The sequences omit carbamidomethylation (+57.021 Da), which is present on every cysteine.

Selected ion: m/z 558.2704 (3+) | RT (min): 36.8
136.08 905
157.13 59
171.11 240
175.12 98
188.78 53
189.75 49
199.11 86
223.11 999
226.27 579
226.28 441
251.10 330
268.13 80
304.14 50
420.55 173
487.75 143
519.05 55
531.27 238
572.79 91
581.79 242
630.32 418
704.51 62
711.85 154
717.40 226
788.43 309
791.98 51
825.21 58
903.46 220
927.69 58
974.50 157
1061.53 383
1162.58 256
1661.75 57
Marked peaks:
m/z 223.11: a2
m/z 136.08: imm. Y
m/z 630.32: y12++
m/z 1061.53: y10
m/z 251.10: b2
m/z 788.43: y7
m/z 1162.58: y11
m/z 581.79: y11++
m/z 171.11: internal-PT-CO
m/z 531.27: y10++
m/z 717.40: y6
m/z 903.46: y8
m/z 420.55: y12+++
m/z 974.50: y9
m/z 711.85: y13++
m/z 487.75: y9++
m/z 175.12: y1
m/z 572.79: y11-H2O++
m/z 199.11: internal-PT
Match: SYYPTSADASNVNKR
Reliability: confident, 99%
PTMs: none
Theoretical neutral mass: 1671.7853 Da
Mass error: +2.5 ppm
Share of listed intensity explained: 77%
Source protein: Uncharacterized protein (CHLRE_06g264350v5, A8HWZ6)
Protein's organism: Chlamydomonas reinhardtii
Neutral mass: 1671.789 Da
Stretches of unproven order: S1-Y2, S10-K14

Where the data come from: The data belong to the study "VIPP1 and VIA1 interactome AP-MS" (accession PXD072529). Organisms in this study: Synechocystis sp. PCC 6803 and Chlamydomonas reinhardtii. Experimental condition: extract: co-immunoprecipitation eluate, in-gel trypsin digest. Proteolytic enzyme: trypsin. Fragment ions were generated by HCD.